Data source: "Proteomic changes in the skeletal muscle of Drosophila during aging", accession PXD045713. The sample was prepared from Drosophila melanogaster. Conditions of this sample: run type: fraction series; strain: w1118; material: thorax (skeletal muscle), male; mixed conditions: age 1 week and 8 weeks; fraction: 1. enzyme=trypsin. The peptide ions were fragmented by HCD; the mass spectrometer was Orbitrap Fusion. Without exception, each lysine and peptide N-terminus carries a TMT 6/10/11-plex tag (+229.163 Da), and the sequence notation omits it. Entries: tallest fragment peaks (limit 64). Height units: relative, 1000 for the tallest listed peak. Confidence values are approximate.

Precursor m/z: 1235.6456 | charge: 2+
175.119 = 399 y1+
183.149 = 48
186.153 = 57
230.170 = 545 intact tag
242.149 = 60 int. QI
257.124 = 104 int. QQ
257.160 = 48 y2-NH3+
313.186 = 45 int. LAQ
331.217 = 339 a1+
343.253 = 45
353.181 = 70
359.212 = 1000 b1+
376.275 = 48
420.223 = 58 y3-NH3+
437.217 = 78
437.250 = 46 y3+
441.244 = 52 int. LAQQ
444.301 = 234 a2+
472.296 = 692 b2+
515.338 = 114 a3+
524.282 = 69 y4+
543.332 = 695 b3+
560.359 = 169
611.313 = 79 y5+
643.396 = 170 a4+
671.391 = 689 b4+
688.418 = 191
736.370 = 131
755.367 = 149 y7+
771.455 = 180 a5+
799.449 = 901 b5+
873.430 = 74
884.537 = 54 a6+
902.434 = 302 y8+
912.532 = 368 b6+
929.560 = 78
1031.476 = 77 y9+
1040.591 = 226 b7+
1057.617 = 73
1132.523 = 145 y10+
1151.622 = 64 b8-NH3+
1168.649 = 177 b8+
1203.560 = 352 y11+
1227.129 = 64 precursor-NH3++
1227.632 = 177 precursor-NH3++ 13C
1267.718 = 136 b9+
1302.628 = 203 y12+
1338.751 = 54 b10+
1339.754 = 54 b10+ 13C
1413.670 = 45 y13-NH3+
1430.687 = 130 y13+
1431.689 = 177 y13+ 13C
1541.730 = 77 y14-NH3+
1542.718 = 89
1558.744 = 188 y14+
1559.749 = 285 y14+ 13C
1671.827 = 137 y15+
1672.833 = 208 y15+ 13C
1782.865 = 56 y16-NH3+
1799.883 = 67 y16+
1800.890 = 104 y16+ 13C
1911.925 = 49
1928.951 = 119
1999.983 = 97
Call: ELAQQIQQVATEFGSSSYVR
Confidence: very strong, 99%
Mods: only the fixed ones
Elemental formula: C105[13C]4H173N28[15N]O36
Theoretical neutral mass: 2469.2703 Da
Matched intensity: 88%
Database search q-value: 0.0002
Observed mass: 2469.277 Da